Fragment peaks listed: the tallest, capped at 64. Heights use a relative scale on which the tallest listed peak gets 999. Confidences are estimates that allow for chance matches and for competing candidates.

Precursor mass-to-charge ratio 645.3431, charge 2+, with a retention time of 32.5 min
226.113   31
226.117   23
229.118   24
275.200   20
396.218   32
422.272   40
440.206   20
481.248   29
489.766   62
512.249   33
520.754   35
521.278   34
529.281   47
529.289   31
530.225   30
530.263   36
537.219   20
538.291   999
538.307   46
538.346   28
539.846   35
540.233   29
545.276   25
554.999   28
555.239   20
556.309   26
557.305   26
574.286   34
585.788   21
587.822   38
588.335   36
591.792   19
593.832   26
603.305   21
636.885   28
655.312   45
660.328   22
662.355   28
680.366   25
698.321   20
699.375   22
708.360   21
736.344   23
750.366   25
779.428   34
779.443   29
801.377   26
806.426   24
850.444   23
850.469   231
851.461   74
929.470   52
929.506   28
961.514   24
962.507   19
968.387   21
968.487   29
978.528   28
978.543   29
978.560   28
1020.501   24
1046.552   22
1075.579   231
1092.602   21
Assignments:
226.12,internal-PQ
229.12,internal-VE
422.27,y3
440.21,b4
481.25,y8-NH3(2+)
489.77,y8(2+)
529.29,y9-H2O(2+)
538.29,y9(2+)
587.82,y10(2+)
662.36,y5-H2O
680.37,y5
779.43,y6
850.47,y7
961.51,y8-NH3
978.53,y8
1075.58,y9
Candidate: DVPQAVEEFKK
Confidence in the match: confident, 99%
Molecular formula: C58H92N14O19
Matched intensity: 57%
Bond coverage: 7 of 10
Protein's organism: Candidatus Lokiarchaeum
Neutral mass: 1288.672 Da

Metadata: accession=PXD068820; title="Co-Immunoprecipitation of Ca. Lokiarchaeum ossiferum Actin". Taxonomy: Candidatus Lokiarchaeum ossiferum. Sample conditions: material: formaldehyde-crosslinked cell lysate; treatment: IgG beads (control); extract: immunoprecipitation, on-bead digest. Proteins were subjected to digestion with trypsin. Measurements were performed with timsTOF HT as the instrument.